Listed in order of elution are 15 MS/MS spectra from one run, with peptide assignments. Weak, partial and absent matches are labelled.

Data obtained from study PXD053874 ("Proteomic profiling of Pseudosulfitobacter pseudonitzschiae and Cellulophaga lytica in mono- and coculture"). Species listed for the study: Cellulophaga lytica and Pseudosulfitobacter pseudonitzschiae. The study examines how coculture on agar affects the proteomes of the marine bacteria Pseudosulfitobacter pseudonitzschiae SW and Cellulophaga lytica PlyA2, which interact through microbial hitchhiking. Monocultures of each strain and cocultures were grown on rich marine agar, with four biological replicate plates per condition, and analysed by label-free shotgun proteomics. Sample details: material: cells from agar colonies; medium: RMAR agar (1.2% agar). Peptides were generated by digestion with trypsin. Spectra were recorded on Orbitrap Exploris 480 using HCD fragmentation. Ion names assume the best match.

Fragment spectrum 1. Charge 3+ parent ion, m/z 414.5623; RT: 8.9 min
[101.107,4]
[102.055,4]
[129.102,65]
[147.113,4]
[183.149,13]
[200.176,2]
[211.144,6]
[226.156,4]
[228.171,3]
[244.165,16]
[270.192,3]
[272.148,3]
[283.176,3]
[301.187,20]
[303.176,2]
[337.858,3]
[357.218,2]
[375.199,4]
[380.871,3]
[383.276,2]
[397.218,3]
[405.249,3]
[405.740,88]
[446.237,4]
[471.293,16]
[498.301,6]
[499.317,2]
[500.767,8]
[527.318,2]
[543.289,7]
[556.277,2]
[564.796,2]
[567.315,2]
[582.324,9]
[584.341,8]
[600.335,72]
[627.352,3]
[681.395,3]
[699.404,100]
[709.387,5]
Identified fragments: -
Best match: no confident match
Seems to contain ions of: KVEGIGPK (2+, m/z 414.25): y1 147.113, b2 228.171, y2 244.165, y3 301.187, y5 471.293, b5 527.318, b6 584.341, y6 600.335, b7 681.395, y7 699.404

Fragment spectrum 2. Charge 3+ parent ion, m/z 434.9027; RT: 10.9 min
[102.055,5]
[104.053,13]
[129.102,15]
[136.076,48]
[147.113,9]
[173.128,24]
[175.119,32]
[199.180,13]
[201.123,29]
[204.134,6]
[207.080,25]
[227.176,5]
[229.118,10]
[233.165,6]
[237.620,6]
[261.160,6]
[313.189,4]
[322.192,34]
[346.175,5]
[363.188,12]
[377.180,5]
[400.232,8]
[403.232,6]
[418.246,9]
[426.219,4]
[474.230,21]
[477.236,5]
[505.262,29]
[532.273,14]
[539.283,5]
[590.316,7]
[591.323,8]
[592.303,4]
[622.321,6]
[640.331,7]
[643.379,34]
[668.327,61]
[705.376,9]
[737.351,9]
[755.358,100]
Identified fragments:
102.055  a1
129.102  y1-H2O
147.113  y1
204.134  y2
403.232  y4
532.273  y5
539.283  b5-H2O
640.331  b6-H2O
Best match: EAEKVTIEAQGK - probable

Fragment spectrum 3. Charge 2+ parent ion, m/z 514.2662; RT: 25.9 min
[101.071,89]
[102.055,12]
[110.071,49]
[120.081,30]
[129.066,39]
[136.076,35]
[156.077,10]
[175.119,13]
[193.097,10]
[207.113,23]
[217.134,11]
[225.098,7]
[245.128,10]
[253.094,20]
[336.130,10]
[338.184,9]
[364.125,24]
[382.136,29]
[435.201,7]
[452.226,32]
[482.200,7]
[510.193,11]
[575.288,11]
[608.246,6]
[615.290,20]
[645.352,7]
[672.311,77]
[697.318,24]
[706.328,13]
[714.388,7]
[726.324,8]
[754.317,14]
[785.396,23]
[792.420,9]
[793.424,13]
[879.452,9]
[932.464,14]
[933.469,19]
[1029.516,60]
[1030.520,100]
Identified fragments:
101.071  immonium Q
120.081  immonium F
207.113  a2
793.424  y7
Best match: SFNSIGQFK - uncertain
Probable second peptide in the scan: GAEDHPFLGYNYR (3+, m/z 513.57): b2 129.066, y1 175.119, y2 338.184, y3 452.226, b5 510.193, y4 615.290, y5 672.311, b7 754.317, y6 785.396, y7 932.464, y8 1029.516

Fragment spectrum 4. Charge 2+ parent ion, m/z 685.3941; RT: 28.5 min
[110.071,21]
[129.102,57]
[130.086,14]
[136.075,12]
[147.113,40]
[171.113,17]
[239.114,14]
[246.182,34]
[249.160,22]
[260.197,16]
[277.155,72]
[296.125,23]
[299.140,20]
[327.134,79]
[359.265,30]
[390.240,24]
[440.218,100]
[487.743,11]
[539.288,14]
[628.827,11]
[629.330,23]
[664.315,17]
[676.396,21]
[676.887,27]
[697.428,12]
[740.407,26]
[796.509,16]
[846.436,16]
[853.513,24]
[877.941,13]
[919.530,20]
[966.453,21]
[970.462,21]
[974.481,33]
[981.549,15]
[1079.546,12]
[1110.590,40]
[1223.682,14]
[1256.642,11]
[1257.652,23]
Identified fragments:
129.102  y1-H2O
130.086  y1-NH3
147.113  y1
260.197  y2
676.887  p-NH3²⁺
740.407  b6
981.549  b8
1110.590  b9
1223.682  b10
Best match: NRENLLLQELK - favoured

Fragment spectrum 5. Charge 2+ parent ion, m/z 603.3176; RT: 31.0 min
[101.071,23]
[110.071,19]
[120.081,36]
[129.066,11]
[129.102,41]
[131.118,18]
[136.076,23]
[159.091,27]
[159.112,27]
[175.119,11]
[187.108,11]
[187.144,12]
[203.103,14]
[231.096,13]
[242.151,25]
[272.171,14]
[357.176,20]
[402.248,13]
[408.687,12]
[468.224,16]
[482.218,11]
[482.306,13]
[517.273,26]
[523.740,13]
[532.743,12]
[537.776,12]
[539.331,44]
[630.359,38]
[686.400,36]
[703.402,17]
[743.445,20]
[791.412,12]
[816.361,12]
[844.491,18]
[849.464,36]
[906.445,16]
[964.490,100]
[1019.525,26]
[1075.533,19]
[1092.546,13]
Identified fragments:
129.102  y1-H2O
159.112  a2
187.108  b2
791.412  y7
906.445  y8
1019.525  y9
Best match: SVLDSSLDELK - favoured

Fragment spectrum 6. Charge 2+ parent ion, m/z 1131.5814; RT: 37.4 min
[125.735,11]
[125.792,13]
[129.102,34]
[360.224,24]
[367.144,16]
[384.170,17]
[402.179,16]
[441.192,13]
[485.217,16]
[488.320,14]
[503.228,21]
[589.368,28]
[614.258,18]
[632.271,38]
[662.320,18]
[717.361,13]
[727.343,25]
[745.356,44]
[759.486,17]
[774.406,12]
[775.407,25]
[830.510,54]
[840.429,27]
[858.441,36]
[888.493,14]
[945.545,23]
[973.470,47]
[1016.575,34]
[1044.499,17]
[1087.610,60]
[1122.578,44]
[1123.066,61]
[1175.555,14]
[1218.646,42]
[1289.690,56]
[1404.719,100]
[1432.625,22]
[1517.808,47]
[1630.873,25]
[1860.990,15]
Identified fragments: -
Best match: none found

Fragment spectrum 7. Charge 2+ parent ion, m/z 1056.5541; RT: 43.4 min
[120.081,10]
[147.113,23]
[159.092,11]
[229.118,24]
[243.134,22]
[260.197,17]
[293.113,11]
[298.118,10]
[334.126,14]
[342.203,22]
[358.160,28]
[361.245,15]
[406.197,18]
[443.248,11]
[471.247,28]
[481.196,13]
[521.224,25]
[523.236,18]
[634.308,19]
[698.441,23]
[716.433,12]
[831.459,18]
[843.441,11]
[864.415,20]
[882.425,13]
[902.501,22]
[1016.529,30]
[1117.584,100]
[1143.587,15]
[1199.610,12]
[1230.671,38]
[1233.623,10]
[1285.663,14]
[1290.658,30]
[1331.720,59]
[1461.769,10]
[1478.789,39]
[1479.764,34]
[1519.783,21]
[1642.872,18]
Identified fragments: -
Best match: no peptide assigned

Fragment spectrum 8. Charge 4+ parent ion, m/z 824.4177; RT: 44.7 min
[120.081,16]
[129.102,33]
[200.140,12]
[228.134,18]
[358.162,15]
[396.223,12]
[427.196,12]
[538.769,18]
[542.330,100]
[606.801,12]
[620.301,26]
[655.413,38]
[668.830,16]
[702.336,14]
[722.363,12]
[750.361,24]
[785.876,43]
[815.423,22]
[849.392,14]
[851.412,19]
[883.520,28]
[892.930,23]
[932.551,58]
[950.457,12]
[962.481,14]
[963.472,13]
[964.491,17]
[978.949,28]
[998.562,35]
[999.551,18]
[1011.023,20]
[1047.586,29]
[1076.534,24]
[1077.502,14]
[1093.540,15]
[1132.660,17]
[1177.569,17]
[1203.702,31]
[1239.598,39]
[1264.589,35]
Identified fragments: -
Best match: not identified

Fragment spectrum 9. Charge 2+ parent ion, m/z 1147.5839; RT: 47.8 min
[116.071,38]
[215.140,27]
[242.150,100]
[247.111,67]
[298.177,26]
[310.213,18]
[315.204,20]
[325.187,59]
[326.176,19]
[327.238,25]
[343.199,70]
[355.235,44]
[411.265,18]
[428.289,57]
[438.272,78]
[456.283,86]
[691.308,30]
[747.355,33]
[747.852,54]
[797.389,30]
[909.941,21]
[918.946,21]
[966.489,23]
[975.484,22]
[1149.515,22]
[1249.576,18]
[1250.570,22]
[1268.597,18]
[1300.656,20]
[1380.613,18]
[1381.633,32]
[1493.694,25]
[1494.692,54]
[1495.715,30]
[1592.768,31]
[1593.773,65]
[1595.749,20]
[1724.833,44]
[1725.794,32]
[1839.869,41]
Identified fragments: -
Best match: none found

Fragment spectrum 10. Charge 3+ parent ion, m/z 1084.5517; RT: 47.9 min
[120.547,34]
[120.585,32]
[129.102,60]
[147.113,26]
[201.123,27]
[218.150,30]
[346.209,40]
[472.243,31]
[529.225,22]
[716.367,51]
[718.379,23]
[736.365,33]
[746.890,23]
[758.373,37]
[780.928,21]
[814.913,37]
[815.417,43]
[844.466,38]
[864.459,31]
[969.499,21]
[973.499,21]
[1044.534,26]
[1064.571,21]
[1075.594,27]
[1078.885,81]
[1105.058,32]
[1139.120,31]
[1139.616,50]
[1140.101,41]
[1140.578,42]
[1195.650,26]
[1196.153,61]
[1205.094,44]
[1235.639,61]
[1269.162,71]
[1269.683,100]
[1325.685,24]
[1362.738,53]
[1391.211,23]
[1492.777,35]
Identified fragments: -
Best match: none found

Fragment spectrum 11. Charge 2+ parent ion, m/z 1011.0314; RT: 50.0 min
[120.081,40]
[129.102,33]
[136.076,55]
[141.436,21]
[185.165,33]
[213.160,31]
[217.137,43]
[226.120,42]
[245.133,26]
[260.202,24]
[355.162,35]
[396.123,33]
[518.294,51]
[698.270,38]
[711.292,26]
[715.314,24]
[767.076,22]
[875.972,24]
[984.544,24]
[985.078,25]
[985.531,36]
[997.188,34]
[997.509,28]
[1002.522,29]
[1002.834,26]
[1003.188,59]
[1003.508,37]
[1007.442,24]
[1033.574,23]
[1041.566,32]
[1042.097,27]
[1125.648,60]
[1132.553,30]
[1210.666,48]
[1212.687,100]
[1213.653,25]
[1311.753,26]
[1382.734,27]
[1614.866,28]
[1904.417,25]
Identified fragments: -
Best match: not identified

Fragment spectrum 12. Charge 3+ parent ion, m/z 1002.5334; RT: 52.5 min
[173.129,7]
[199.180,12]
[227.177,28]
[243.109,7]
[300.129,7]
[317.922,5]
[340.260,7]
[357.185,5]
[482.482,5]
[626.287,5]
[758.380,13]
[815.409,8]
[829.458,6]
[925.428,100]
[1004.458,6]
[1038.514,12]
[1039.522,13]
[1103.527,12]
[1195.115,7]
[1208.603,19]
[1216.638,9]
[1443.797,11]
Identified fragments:
199.180  a2
227.177  b2
243.109  NQ internal
300.129  NQG internal
340.260  b3
626.287  y5
925.428  y8
1038.514  y9
1039.522  y9 M+1
Best match: LIIPTGTSGFIDQVLNQGLIPTTSDNYK - uncertain

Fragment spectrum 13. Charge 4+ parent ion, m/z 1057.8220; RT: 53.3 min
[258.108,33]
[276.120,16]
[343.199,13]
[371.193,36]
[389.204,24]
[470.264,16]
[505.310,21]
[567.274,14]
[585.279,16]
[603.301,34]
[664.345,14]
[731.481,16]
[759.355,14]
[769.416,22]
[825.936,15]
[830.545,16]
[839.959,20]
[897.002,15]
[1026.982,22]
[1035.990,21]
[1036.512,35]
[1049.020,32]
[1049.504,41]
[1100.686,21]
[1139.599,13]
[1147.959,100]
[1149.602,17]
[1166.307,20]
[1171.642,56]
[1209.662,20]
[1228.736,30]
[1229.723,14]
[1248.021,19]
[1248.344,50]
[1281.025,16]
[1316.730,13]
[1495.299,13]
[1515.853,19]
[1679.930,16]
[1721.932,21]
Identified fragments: -
Best match: unassigned

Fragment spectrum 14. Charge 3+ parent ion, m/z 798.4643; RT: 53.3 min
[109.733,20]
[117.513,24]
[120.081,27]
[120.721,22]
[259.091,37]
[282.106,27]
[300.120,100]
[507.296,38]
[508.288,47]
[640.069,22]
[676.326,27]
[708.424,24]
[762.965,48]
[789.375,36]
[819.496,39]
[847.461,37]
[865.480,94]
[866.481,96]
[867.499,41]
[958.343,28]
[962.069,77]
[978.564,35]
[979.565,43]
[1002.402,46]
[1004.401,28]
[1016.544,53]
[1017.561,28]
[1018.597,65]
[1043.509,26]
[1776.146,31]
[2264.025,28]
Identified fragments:
259.091  b2
762.965  y15²⁺
819.496  y16²⁺
962.069  y19²⁺
1018.597  y20²⁺
Best match: EEVIGDIIGLLQSPAKNVISGLK - uncertain

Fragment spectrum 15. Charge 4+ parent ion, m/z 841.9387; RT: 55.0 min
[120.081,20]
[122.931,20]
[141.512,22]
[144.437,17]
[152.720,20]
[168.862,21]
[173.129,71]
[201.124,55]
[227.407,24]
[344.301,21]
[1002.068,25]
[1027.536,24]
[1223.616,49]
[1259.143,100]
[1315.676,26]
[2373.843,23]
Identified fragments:
120.081  immonium F
173.129  a2
201.124  b2
1223.616  y20²⁺
1259.143  y21²⁺
1315.676  y22²⁺
Best match: SLASTGAFIAADQEIIDYLKYNLRSQMFAK - uncertain